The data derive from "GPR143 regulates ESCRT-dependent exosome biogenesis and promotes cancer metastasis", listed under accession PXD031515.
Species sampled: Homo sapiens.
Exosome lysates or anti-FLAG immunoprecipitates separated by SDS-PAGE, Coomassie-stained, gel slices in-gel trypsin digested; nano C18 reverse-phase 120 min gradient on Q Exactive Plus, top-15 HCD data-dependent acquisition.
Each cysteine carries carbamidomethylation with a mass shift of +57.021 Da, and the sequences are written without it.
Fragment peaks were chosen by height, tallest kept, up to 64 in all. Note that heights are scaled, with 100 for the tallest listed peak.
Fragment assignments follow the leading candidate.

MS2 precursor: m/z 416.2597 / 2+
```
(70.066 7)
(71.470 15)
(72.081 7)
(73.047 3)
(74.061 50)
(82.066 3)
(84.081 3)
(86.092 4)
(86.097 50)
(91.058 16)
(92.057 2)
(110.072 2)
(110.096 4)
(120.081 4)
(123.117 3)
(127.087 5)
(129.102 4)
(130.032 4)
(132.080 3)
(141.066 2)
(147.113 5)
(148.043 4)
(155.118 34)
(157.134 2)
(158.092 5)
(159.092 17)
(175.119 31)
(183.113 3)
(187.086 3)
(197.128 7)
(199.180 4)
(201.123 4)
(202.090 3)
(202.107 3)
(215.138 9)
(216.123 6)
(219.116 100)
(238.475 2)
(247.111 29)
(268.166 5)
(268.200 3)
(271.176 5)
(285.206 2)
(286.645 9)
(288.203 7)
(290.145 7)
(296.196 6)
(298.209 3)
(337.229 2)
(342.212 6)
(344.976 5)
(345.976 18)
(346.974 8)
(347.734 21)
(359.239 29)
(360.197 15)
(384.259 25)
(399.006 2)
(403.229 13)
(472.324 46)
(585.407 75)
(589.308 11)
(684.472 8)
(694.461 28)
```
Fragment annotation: 175.119 y1; 288.203 y2; 359.239 y3; 472.324 y4; 585.407 y5; 684.472 y6; 247.111 b2; 360.197 b3; 158.092 y1-17; 271.176 y2-17; 342.212 y3-17; 183.113 b2-64; 296.196 b3-64; 219.116 a2; 384.259 precursor-64(2+); 298.209 int LIA; 72.081 imm. V; 86.097 imm. L/I
Best match: M[+15.9949]VLIALR
P(correct): 0.99
Other contenders: n/a
Theoretical neutral mass: 830.5048 Da
Precursor mass error: +0.1 ppm
Matched intensity: 55%
Cleavages seen: 6 of 6
Source protein: E3 ubiquitin-protein ligase listerin (LTN1, O94822)
Residues: 1007-1013
Neutral mass: 830.505 Da